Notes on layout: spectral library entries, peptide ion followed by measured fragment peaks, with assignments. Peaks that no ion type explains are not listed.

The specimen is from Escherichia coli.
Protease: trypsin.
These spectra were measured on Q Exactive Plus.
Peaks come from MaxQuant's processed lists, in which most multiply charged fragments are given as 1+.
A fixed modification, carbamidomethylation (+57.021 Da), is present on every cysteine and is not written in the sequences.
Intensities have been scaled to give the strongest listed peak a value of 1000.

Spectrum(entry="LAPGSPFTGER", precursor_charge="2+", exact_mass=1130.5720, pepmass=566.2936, mz=np.array([102.0556, 120.0809, 157.1335, 175.1188, 242.1128, 408.2213, 462.2278, 465.2231, 706.3478, 775.3716, 793.3842, 850.4026, 947.4562]), intensity=np.array([35, 190, 120, 127, 174, 80, 38, 73, 153, 123, 35, 145, 1000]), label=["imm(E)", "imm(F)", "a_2", "y_1", "internal PGS", "b_5-H2O", "y_4", "y_9-H2O^2+", "y_6", "y_7-H2O", "y_7", "y_8", "y_9"])
Certainty: very strong, 99%

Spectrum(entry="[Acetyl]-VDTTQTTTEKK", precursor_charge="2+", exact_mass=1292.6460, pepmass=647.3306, mz=np.array([114.0916, 129.1021, 142.0862, 147.1126, 230.1145, 257.1140, 275.2085, 340.1509, 358.1614, 441.1977, 468.7560, 505.2949, 510.2734, 567.7863, 606.3491, 638.3295, 638.8206, 707.3972, 818.4268, 835.4521, 936.4971, 1037.5520, 1152.5703, 1293.6552]), intensity=np.array([175, 51, 130, 34, 14, 87, 70, 17, 36, 119, 61, 20, 26, 21, 11, 120, 27, 119, 12, 131, 206, 190, 451, 1000]), label=["a_1", "y_1-H2O", "b_1", "y_1", "internal TQ", "b_2", "y_2", "b_3-H2O", "b_3", "b_4-H2O", "y_8^2+", "y_4", "y_9-H2O^2+", "y_10-H2O^2+", "y_5", "parent-H2O^2+", "parent-NH3^2+", "y_6", "y_7-NH3", "y_7", "y_8", "y_9", "y_10", "parent"])
Certainty: very strong, 99%

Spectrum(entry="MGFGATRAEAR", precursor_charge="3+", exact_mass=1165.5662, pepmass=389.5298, mz=np.array([104.0533, 120.0811, 161.0743, 175.1192, 177.1025, 189.0696, 205.0978, 246.1562, 262.1196, 387.7144, 686.3586, 814.4155, 831.4435, 961.4842, 978.5126, 1018.5125, 1035.5341]), intensity=np.array([177, 94, 19, 40, 35, 44, 21, 116, 12, 20, 23, 37, 186, 13, 219, 16, 1000]), label=["imm(M)", "imm(F)", "a_2", "y_1", "internal GF-CO", "b_2", "internal GF", "y_2", "internal GFG", "y_7^2+", "y_6-NH3", "y_8-NH3", "y_8", "y_9-NH3", "y_9", "y_10-NH3", "y_10"])
Certainty: very strong, 99%